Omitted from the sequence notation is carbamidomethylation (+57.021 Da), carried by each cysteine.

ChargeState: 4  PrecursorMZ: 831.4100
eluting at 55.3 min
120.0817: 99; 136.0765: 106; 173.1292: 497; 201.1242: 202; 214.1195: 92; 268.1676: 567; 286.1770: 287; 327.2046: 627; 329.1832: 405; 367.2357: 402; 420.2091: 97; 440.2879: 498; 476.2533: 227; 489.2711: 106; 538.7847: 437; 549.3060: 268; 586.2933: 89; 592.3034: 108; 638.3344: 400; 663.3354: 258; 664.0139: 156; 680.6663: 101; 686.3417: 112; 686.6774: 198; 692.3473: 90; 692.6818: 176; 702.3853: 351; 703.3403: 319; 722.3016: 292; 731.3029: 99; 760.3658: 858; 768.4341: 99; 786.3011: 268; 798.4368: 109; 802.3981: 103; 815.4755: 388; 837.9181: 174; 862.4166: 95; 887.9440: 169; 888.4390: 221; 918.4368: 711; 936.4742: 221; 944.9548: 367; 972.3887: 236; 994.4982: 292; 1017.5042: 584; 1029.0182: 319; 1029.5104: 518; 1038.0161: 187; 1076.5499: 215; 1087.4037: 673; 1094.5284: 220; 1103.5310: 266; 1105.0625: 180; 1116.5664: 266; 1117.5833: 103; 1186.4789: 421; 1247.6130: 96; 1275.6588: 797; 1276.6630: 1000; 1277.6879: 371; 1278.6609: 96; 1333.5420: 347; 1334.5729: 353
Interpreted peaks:
760.3658  y7
918.4368  y9
1017.5042  y10
268.1676  VVS-H2O internal
1029.5104  b20-NH3(2+)
538.7847  b9(2+)
944.9548  b18(2+)
703.3403  y6
1029.0182  b20-H2O(2+)
994.4982  b19(2+)
286.1770  VVS internal
549.3060  PTVPGP internal
1116.5664  y11
1103.5310  b21(2+)
663.3354  b19(3+)
888.4390  b17(2+) M+1
1094.5284  b21-H2O(2+)
1076.5499  b9
1038.0161  b20(2+)
692.6818  b20(3+) M+1
887.9440  b17(2+)
592.3034  b17(3+)
420.2091  y4
1247.6130  y12
692.3473  b20(3+)
Best candidate: HQELRDPTVPGPTSSATNVSMVVSAGPWSGEK picked at isotope +1
Assignment confidence: very likely
PTMs: none; Explained intensity: 42%; Bonds covered: 11 of 31; Protein match: NBPF family member NBPF3 (NBPF3, Q9H094); Protein's organism: Homo sapiens; Measured neutral mass: 3321.611 Da (M+1 peak); Stretches of unproven order: H1-V9, P10-T17, S24-A25, P27-W28, S29-K32

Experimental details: Organism(s): Homo sapiens. The digestion used trypsin. Ions fragmented via HCD.